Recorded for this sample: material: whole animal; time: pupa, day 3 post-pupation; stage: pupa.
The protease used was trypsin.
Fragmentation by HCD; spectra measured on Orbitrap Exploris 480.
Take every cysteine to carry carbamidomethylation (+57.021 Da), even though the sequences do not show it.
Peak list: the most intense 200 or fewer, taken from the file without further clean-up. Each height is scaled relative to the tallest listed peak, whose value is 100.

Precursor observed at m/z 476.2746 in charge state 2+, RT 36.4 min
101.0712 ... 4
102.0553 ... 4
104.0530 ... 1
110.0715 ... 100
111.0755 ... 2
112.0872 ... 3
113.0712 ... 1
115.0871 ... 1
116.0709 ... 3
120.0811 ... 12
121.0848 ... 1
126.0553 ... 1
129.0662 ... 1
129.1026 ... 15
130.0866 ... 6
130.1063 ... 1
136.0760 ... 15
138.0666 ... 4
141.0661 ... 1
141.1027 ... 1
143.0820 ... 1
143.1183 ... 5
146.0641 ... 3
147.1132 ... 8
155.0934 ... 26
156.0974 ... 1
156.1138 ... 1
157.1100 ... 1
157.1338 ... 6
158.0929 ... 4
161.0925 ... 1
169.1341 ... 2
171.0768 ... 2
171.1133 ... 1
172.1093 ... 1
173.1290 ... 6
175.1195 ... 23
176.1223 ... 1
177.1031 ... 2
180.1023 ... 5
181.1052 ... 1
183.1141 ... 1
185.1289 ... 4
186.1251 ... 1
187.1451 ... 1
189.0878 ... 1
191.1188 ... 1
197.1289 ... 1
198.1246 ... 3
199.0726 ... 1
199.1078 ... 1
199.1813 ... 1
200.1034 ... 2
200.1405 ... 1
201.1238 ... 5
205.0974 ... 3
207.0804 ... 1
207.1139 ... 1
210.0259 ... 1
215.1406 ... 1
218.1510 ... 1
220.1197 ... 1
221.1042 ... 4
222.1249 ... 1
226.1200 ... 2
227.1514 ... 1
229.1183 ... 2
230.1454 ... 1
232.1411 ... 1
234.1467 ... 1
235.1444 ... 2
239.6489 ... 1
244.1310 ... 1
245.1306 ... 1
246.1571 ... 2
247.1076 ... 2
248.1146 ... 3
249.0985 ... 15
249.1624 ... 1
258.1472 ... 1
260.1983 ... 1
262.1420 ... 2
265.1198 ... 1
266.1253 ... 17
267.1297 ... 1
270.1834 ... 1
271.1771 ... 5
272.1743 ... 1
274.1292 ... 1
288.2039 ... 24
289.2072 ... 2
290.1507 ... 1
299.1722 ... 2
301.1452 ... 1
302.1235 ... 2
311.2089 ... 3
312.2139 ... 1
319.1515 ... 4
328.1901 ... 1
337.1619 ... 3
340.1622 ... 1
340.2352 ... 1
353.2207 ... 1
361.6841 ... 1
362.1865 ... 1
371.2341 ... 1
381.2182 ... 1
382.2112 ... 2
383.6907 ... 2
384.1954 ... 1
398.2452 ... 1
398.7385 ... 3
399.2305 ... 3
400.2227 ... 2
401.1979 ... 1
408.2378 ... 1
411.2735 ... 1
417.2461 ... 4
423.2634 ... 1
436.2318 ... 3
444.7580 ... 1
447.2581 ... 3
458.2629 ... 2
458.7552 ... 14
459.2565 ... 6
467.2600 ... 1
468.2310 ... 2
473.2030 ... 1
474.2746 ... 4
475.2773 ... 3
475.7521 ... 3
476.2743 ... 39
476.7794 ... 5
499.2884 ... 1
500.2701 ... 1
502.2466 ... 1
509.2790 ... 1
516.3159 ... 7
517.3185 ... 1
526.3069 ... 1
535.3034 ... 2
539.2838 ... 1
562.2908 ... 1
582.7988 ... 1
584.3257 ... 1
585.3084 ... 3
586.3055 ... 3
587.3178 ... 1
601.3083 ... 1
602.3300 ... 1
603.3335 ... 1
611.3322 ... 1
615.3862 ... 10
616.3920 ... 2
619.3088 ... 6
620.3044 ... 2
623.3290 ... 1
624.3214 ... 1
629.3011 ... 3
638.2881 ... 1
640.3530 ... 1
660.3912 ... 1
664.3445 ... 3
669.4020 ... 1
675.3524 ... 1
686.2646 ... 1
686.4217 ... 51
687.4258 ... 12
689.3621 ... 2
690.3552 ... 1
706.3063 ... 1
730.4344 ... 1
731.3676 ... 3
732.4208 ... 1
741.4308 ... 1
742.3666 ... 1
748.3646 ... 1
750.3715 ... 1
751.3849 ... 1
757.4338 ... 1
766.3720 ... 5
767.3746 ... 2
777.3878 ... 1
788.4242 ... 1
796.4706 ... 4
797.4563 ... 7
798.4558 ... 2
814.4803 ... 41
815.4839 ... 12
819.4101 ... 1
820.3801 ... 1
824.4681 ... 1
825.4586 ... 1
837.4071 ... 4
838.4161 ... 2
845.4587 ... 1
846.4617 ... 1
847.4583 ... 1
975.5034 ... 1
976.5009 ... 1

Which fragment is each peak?
y1+ 175.1195, y2+ 288.2039, y3+ 417.2461, y4+ 516.3159, y5+ 615.3862, y6+ 686.4217, y7+ 814.4803, b2+ 266.1253, b3+ 337.1619, b4+ 436.2318, b5+ 535.3034, b6+ 664.3445, y1-H2O+ 157.1100, y1-NH3+ 158.0929, y2-NH3+ 271.1771, y3-NH3+ 400.2227, y4-NH3+ 499.2884, y7-H2O+ 796.4706, y7-NH3+ 797.4563, y7-H2O++ 398.7385, b2-H2O+ 248.1146, b2-NH3+ 249.0985, b3-H2O+ 319.1515, a4+ 408.2378, p++ 476.2743, internal AV-CO 143.1183, internal AV 171.1133, internal QA-CO 172.1093, internal QA 200.1034, internal VE-CO 201.1238, internal VE 229.1183, internal AVV 270.1834, internal QAV 299.1722, internal VVE 328.1901, imm(Q) 101.0712, imm(E) 102.0553, imm(H) 110.0715, imm(R-NH3) 112.0872, imm(H) iso1 111.0755, y1+ iso1 176.1223, b2+ iso1 267.1297, y2+ iso1 289.2072, p++ iso1 476.7794, y4+ iso1 517.3185, y5+ iso1 616.3920, y6+ iso1 687.4258, y7-NH3+ iso1 798.4558, y7+ iso1 815.4839

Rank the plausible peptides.
HQAVVELR - 0.99

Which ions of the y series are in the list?
y1, y2, y3, y4, y5, y6 and y7.

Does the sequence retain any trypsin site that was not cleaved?
No.

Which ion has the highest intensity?
The ion observed at m/z 110.0715 is imm(H). It represents the immonium ion of histidine.